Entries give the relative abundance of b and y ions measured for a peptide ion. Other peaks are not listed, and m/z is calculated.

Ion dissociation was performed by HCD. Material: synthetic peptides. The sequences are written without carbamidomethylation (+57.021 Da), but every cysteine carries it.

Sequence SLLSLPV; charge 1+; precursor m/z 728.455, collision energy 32
<pre>
Ion at 201.123, int. 726 b2
Ion at 215.139, int. 999 y2
Ion at 314.207, int. 318 b3
Ion at 328.223, int. 136 y3
Ion at 401.239, int. 363 b4
Ion at 514.324, int. 121 b5
</pre>

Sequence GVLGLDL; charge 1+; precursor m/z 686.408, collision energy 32
<pre>
Ion at 157.097, int. 190 b2
Ion at 247.129, int. 589 y2
Ion at 270.181, int. 290 b3
Ion at 327.203, int. 999 b4
Ion at 360.213, int. 100 y3
Ion at 417.234, int. 110 y4
Ion at 440.287, int. 200 b5
Ion at 530.318, int. 260 y5
Ion at 555.314, int. 120 b6
</pre>

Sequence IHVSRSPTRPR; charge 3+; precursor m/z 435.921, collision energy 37
<pre>
Ion at 175.119, int. 232 y1
Ion at 251.150, int. 767 b2
Ion at 272.172, int. 325 y2
Ion at 313.690, int. 70 y5++
Ion at 350.219, int. 93 b3
Ion at 357.206, int. 139 y6++
Ion at 478.773, int. 441 y8++
Ion at 528.307, int. 999 y9++
Ion at 566.323, int. 93 b10++
Ion at 596.837, int. 256 y10++
Ion at 626.373, int. 116 y5
Ion at 713.405, int. 116 y6
</pre>

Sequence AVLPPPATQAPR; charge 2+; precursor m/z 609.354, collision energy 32
<pre>
Ion at 171.113, int. 250 b2
Ion at 272.172, int. 10 y2
Ion at 284.197, int. 50 b3
Ion at 343.209, int. 10 y3
Ion at 370.706, int. 210 y7++
Ion at 419.233, int. 979 y8++
Ion at 467.759, int. 999 y9++
Ion at 471.267, int. 10 y4
Ion at 524.301, int. 20 y10++
Ion at 572.315, int. 40 y5
Ion at 643.352, int. 40 y6
Ion at 740.405, int. 400 y7
Ion at 837.458, int. 460 y8
Ion at 934.510, int. 689 y9
Ion at 1047.595, int. 30 y10
</pre>

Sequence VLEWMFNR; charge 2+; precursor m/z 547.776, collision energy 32
<pre>
Ion at 175.119, int. 100 y1
Ion at 213.160, int. 480 b2
Ion at 289.162, int. 70 y2
Ion at 342.202, int. 120 b3
Ion at 377.179, int. 30 y5++
Ion at 436.230, int. 270 y3
Ion at 528.282, int. 10 b4
Ion at 567.271, int. 390 y4
Ion at 753.350, int. 689 y5
Ion at 882.393, int. 999 y6
Ion at 995.477, int. 180 y7
</pre>

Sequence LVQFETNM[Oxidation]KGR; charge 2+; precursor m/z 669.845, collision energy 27
<pre>
Ion at 175.119, int. 30 y1
Ion at 213.160, int. 280 b2
Ion at 232.140, int. 110 y2
Ion at 341.218, int. 370 b3
Ion at 360.235, int. 50 y3
Ion at 361.684, int. 10 y6++
Ion at 488.287, int. 60 b4
Ion at 499.740, int. 100 y8++
Ion at 507.271, int. 30 y4
Ion at 563.769, int. 999 y9++
Ion at 613.303, int. 330 y10++
Ion at 617.329, int. 40 b5
Ion at 621.314, int. 100 y5
Ion at 718.377, int. 10 b6
Ion at 722.361, int. 260 y6
Ion at 851.404, int. 280 y7
Ion at 998.472, int. 480 y8
Ion at 1107.550, int. 10 b9
Ion at 1126.531, int. 270 y9
Ion at 1164.572, int. 10 b10
</pre>

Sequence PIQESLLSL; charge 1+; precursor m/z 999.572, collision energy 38
<pre>
Ion at 211.144, int. 549 b2
Ion at 219.134, int. 40 y2
Ion at 339.203, int. 999 b3
Ion at 468.245, int. 380 b4
Ion at 555.277, int. 280 b5
Ion at 668.361, int. 40 b6
</pre>

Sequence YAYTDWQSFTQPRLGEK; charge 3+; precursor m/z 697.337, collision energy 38
<pre>
Ion at 147.113, int. 150 y1
Ion at 235.108, int. 669 b2
Ion at 446.261, int. 40 y4
Ion at 645.844, int. 40 y11++
Ion at 699.415, int. 999 y6
Ion at 738.883, int. 50 y12++
Ion at 827.473, int. 220 y7
Ion at 928.521, int. 549 y8
Ion at 1075.589, int. 380 y9
Ion at 1162.621, int. 939 y10
Ion at 1290.680, int. 310 y11
</pre>

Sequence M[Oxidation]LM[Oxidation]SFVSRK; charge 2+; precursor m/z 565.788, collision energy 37
<pre>
Ion at 147.113, int. 70 y1
Ion at 261.127, int. 370 b2
Ion at 303.214, int. 60 y2
Ion at 318.695, int. 20 y5++
Ion at 362.211, int. 30 y6++
Ion at 390.246, int. 330 y3
Ion at 408.162, int. 140 b3
Ion at 435.729, int. 130 y7++
Ion at 489.314, int. 380 y4
Ion at 492.271, int. 100 y8++
Ion at 495.194, int. 10 b4
Ion at 636.383, int. 330 y5
Ion at 723.415, int. 999 y6
Ion at 870.450, int. 370 y7
Ion at 983.534, int. 50 y8
</pre>

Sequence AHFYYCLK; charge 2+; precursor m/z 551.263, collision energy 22
<pre>
Ion at 147.113, int. 60 y1
Ion at 209.103, int. 809 b2
Ion at 260.197, int. 30 y2
Ion at 356.172, int. 250 b3
Ion at 420.228, int. 30 y3
Ion at 421.668, int. 20 b6++
Ion at 515.744, int. 340 y7++
Ion at 519.235, int. 40 b4
Ion at 583.291, int. 80 y4
Ion at 682.298, int. 30 b5
Ion at 746.354, int. 270 y5
Ion at 842.329, int. 60 b6
Ion at 893.423, int. 999 y6
Ion at 955.413, int. 70 b7
</pre>